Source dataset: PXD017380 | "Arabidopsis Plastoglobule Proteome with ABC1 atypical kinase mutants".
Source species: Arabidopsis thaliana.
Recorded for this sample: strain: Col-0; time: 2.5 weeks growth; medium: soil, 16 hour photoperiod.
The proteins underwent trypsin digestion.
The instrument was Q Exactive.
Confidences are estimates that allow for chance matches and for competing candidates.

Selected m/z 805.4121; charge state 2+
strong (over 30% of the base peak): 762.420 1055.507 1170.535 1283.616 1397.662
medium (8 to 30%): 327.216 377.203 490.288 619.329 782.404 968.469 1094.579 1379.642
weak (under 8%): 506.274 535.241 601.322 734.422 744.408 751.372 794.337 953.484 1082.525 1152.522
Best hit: LVNLDSWYELETK
Estimated probability: 0.99
Modifications: none; Error: +3.8 ppm; Bond coverage: 8 of 12; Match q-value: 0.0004; Precursor neutral mass: 1608.810 Da
Fragment annotation: 377.203 is y3; 490.288 is y4; 619.329 is y5; 968.469 is y7; 1055.507 is y8; 1170.535 is y9; 1283.616 is y10; 1397.662 is y11; 601.322 is y5-H2O; 1152.522 is y9-H2O; 1379.642 is y11-H2O; 535.241 is YELE internal